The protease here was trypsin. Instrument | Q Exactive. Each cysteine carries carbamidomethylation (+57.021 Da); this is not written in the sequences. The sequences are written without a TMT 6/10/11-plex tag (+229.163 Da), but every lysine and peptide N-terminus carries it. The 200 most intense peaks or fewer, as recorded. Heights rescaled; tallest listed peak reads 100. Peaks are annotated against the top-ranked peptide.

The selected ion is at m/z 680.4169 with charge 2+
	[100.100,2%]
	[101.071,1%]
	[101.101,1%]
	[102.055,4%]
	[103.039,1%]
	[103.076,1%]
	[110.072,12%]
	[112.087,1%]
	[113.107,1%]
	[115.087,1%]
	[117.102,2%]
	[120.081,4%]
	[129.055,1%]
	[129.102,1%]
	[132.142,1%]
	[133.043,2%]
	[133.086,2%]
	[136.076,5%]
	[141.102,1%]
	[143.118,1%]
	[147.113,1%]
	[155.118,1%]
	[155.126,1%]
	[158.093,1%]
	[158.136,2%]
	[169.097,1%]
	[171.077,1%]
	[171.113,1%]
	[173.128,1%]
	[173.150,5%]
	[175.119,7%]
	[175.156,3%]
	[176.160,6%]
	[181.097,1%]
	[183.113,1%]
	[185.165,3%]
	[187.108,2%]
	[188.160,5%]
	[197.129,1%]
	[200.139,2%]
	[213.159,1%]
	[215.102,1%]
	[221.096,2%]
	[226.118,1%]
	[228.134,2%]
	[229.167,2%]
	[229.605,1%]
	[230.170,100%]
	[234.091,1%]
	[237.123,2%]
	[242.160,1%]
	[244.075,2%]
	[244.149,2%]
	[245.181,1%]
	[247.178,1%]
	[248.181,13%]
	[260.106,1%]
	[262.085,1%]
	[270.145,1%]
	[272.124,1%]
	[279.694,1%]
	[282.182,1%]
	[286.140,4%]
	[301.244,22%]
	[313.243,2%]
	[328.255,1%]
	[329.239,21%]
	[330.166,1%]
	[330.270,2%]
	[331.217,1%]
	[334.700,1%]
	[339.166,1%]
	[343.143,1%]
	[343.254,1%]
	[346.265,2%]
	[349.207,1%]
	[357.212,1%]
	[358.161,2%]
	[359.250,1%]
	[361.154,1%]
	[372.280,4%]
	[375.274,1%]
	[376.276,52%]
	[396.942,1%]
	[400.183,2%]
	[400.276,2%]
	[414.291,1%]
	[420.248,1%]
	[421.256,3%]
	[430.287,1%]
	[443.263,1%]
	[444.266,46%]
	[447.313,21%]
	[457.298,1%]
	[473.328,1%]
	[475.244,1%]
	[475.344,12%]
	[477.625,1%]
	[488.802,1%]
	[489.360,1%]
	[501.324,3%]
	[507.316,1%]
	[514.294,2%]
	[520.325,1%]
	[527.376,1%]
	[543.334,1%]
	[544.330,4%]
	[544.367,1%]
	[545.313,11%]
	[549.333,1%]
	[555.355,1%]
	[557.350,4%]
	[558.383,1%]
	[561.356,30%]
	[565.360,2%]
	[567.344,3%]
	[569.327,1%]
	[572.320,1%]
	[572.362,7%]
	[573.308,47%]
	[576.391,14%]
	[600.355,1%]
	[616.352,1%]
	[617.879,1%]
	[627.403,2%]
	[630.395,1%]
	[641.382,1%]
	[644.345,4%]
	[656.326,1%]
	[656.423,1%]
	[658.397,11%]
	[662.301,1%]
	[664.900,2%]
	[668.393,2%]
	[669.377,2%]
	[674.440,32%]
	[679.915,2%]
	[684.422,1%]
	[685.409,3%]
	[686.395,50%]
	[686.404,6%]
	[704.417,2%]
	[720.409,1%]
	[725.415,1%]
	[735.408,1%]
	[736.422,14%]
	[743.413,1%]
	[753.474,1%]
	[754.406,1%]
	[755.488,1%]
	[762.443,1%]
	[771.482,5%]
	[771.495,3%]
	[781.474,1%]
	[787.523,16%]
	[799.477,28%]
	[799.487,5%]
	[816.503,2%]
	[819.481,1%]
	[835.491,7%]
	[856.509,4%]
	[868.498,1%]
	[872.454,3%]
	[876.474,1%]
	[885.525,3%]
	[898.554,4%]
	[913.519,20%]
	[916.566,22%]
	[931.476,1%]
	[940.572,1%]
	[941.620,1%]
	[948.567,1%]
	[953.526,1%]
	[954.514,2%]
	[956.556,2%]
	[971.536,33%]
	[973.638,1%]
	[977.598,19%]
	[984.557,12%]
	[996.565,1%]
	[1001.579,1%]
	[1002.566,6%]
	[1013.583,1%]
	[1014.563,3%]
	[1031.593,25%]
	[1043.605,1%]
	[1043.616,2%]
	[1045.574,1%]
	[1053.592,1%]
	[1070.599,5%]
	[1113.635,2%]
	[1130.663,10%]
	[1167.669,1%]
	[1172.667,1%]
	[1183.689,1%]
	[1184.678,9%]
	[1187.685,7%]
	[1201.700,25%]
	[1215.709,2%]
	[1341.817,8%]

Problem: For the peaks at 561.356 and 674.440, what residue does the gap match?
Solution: The gap is 113.084, which matches leucine or isoleucine (L/I), residue mass 113.084.

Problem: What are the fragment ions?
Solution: 376.276 y1 +K, 447.313 y2 +A, 561.356 y3 +N, 674.440 y4 +L, 787.523 y5 +I, 916.566 y6 +E, 1031.593 y7 +D, 329.239 b1 +V, 444.266 b2 +D, 573.308 b3 +E, 686.395 b4 +I, 799.477 b5 +L, 913.519 b6 +N, 984.557 b7 +A, 359.250 y1-NH3, 430.287 y2-NH3, 544.330 y3-NH3, 898.554 y6-H2O, 1013.583 y7-H2O, 1014.563 y7-NH3, 301.244 a1, 545.313 a3, 658.397 a4, 771.482 a5, 885.525 a6, 956.556 a7, 200.139 internal-LN-CO, 228.134 internal-LN, 358.161 internal-DEI, 102.055 imm(E), 230.170 intact tag

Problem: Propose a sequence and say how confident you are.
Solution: VDEILNAK
Estimated confidence: 0.99
Other contenders: none found

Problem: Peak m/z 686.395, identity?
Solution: The ion b4 gives the peak at m/z 686.395; it corresponds to the first 4 residues (VDEI), charge 1+.

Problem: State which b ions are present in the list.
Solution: b1, b2, b3, b4, b5, b6 and b7.

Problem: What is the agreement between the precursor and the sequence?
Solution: Since the calculated m/z is 680.4160, the error works out to +1.3 ppm.